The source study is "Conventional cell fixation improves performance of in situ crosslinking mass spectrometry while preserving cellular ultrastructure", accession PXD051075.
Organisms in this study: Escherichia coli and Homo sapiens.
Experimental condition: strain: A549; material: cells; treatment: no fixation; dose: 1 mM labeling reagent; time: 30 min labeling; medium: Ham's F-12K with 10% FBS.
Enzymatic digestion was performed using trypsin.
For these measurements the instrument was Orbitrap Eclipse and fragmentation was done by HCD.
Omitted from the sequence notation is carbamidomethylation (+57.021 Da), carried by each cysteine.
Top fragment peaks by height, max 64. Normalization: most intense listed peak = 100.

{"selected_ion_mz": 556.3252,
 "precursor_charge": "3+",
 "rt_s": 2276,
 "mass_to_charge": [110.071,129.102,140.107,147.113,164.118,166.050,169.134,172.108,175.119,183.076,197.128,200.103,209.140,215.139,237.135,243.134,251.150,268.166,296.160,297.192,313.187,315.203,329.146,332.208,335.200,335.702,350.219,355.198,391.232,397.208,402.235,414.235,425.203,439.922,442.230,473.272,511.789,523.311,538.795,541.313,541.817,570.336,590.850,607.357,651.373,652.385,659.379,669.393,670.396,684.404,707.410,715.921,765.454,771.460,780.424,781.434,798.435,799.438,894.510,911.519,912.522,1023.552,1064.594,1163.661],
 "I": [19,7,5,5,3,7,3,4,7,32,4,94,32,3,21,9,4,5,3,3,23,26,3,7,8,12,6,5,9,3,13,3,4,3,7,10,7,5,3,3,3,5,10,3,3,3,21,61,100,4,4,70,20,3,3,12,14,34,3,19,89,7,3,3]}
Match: HVLHVQLNRPNK[Propionyl]R (85%)
Elemental formula: C73H123N27O18; Calculated mass: 1665.9539 Da; Share of listed intensity explained: 26%; Protein's organism: Homo sapiens; Observed mass: 1665.954 Da; Order not fixed by the main ion series: Q6-R9, P10-K12
Peak identities: 110.071 Imm-H, 175.119 y1, 209.140 a2, 237.135 b2, 332.208 b3-H2O, 350.219 b3, 439.922 y10+++, 541.313 y8++, 541.817 y8++ isotope, 570.336 y4, 590.850 y9++, 659.379 y10++, 707.410 y11-NH3++, 715.921 y11++, 765.454 y12++, 1064.594 y8-NH3, 1163.661 y9-NH3